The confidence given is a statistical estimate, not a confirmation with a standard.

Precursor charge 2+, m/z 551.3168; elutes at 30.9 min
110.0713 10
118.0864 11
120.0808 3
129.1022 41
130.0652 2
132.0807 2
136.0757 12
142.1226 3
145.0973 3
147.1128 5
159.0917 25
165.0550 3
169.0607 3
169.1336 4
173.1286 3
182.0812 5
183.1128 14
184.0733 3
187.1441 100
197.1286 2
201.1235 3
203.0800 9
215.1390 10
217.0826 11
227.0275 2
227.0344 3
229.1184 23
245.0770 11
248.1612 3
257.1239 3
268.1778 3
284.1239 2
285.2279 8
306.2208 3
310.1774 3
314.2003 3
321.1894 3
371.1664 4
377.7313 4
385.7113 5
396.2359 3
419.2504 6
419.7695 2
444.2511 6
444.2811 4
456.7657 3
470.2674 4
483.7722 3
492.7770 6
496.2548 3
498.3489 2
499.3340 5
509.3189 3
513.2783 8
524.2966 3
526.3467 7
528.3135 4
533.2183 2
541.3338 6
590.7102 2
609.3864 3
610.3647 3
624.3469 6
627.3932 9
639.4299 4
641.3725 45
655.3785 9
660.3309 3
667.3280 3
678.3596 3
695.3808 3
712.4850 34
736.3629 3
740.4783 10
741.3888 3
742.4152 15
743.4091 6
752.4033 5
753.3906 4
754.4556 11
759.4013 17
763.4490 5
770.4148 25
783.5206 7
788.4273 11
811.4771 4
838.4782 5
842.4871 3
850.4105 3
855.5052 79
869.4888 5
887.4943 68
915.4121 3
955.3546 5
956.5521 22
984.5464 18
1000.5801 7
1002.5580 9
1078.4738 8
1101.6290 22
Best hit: TLKRQLDEV - 0.99
Share of listed intensity explained: 54%
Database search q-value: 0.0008
Taxon: Homo sapiens
Precursor neutral mass: 1100.619 Da
Residues the ladder does not order: none
Peak labels: 187.1441 a2, 855.5052 b7, 887.4943 y7, 712.4850 a6, 229.1184 y2-H2O, 956.5521 a8, 1101.6290 precursor, 984.5464 b8, 759.4013 y6, 245.0770 int. DE, 118.0864 y1, 217.0826 int. DE-CO, 740.4783 b6, 215.1390 b2, 627.3932 b5, 513.2783 int. RQLD, 1000.5801 y8, 526.3467 int. LKRQ, 492.7770 b8++, 419.2504 b7-H2O++, 444.2511 y7++, 499.3340 b4, 869.4888 y7-H2O, 838.4782 b7-NH3, 741.3888 y6-H2O, 314.2003 b5++, 610.3647 b5-NH3, 609.3864 b5-H2O, 483.7722 b8-H2O++, 197.1286 b2-H2O

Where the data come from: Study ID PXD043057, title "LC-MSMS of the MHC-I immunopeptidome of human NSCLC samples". This one is from Homo sapiens. Sample details: material: lung tumor tissue; clinical group: non-small cell lung carcinoma; extract: MHC class I immunoprecipitation (W6/32), eluted peptides. No protease step here; the peptides were measured undigested. Instrument: orbitrap.